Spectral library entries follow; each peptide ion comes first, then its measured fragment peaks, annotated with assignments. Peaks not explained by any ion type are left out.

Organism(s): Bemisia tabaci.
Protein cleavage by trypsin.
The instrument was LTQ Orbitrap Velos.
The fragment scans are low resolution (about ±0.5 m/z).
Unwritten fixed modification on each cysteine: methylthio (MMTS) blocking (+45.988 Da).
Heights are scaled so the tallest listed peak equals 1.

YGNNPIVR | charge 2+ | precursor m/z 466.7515
peak 175.08 / 0.22 = y1+
peak 221.05 / 0.15 = b2+
peak 449.20 / 0.58 = b4+
peak 484.39 / 1.00 = y4+
peak 485.39 / 0.18 = y4+ isotope
peak 598.34 / 0.34 = y5+
peak 599.35 / 0.07 = y5+ isotope
peak 642.28 / 0.14 = b6-NH3+
peak 712.39 / 0.26 = y6+
peak 713.35 / 0.09 = y6+ isotope
peak 741.33 / 0.19 = b7-NH3+
peak 742.23 / 0.07 = b7-NH3+ isotope
peak 758.30 / 0.14 = b7+
peak 769.41 / 0.17 = y7+
peak 770.39 / 0.06 = y7+ isotope
Confidence: very high